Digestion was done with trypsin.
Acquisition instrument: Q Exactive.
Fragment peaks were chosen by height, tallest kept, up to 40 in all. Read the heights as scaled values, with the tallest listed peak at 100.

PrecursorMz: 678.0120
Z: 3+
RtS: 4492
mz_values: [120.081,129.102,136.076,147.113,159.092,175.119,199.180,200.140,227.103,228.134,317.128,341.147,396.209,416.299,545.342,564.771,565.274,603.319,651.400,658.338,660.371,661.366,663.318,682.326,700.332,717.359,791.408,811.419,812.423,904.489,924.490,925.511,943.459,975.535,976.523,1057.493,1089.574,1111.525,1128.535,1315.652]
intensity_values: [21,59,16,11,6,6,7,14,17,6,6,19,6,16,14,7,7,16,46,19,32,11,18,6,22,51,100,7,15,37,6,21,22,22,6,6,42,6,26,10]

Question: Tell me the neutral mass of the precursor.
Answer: Neutral mass: 2031.014 Da; formula: (m/z − 1.00728) × 3.

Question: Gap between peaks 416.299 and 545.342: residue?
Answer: The residue mass of glutamate (E) is 129.043, which matches the gap of 129.043.

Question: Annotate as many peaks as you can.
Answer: 147.113 -> y1, 416.299 -> y3, 545.342 -> y4, 660.371 -> y5, 791.408 -> y6, 396.209 -> y6++, 904.489 -> y7, 975.535 -> y8, 1089.574 -> y9, 1315.652 -> y11, 658.338 -> y11++, 603.319 -> b5, 717.359 -> b6, 943.459 -> b8, 1057.493 -> b9, 1128.535 -> b10, 564.771 -> b10++, 129.102 -> y1-H2O, 200.140 -> y3-NH3++, 700.332 -> b6-NH3, 1111.525 -> b10-NH3, 227.103 -> PE internal, 228.134 -> IN internal, 341.147 -> NPE internal, 565.274 -> b10++ 13C

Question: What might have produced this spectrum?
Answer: {"KTMEINPENAIMDELRK": "99%"}

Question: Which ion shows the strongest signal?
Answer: Peak m/z 791.408 -> y6: the last 6 residues (MDELRK), charge 1+.

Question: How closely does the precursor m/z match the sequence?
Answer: The error is +0.6 ppm relative to the theoretical m/z of 678.0116.

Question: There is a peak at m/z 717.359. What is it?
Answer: It is b6 at m/z 717.359: the first 6 residues (KTMEIN), charge 1+.

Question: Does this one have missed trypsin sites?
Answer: 2 in total, after K1 and R16.